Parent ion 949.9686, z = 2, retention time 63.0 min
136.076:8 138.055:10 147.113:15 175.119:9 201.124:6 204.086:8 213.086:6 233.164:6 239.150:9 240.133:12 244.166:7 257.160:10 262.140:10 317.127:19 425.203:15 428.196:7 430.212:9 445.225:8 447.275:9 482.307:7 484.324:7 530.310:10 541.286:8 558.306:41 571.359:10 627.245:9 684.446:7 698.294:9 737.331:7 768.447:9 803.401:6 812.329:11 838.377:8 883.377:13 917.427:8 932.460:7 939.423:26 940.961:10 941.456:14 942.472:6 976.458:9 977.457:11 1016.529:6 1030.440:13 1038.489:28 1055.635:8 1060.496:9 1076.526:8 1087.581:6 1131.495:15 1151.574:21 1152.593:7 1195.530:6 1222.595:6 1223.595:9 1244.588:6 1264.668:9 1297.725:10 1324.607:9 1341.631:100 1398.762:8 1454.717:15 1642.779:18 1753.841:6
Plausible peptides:
1. KQGMLPLTFANASDYDK (confidence 99%)
Modified residues: none
Chemical formula: C84H131N21O27S
Mass error: -0.9 ppm
Share of listed intensity explained: 56%
Bonds covered: 12 of 16
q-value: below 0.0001
Protein: Aconitate hydratase, mitochondrial (A0A7M7IW42)
Species: Nasonia vitripennis
Annotation: y1 (147.113), y2 (262.140), y3 (425.203), y6 (698.294), y7 (812.329), y8 (883.377), y9 (1030.440), y10 (1131.495), y11 (1244.588), y12 (1341.631), y13 (1454.717), y15 (1642.779), b2 (257.160), b4 (445.225), b5 (558.306), b7 (768.447), b10 (1087.581), y12-NH3 (1324.607), b2-H2O (239.150), b2-NH3 (240.133), b4-NH3 (428.196), b5-NH3 (541.286), a5 (530.310), p-H2O^2 (940.961), p-NH3^2 (941.456), int. QGM (317.127), int. QGML (430.212), imm(Y) (136.076)

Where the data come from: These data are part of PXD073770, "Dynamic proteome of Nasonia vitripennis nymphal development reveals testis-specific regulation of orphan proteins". The sample was taken from Nasonia vitripennis. Enzymatic digestion was performed using trypsin. Spectra were acquired on Q Exactive HF.